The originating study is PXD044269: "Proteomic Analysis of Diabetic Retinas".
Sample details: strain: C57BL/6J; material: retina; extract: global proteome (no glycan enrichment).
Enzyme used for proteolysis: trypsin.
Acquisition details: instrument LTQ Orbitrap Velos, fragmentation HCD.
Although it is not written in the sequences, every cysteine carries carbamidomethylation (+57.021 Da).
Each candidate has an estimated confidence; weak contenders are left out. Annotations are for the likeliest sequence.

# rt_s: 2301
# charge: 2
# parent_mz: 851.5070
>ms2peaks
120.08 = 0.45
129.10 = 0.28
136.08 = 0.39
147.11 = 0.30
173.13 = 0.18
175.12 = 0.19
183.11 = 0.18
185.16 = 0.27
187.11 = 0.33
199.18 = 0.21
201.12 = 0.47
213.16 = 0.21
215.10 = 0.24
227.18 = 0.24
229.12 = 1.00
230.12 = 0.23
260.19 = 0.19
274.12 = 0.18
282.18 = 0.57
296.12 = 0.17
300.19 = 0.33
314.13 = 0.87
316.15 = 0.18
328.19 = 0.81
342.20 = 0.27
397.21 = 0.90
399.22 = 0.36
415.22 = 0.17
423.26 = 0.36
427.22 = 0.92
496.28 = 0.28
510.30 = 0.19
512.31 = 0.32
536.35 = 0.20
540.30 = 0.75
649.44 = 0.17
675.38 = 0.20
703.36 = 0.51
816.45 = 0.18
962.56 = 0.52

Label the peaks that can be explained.
y1 +K	147.11
y2 +I	260.19
y3 +Y	423.26
y4 +L	536.35
y5 +L	649.44
y8 +PTD	962.56
b2 +LD	229.12
b3 +V	328.19
y1-H2O	129.10
b5-H2O	510.30
a2	201.12
a3	300.19
internal PTD	314.13
internal DLL	342.20
internal DVLS	415.22
internal IPTD	427.22
internal PTDLL	540.30
internal PTDLLY	703.36
imm(Y)	136.08

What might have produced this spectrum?
  LDVLSVIPTDLLYIK (confidence 0.95)

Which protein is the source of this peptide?
Cyclic nucleotide-gated channel alpha-1 (Cnga1, P29974), residues 240 to 254.

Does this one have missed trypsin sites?
No missed sites.

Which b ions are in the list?
b2 and b3.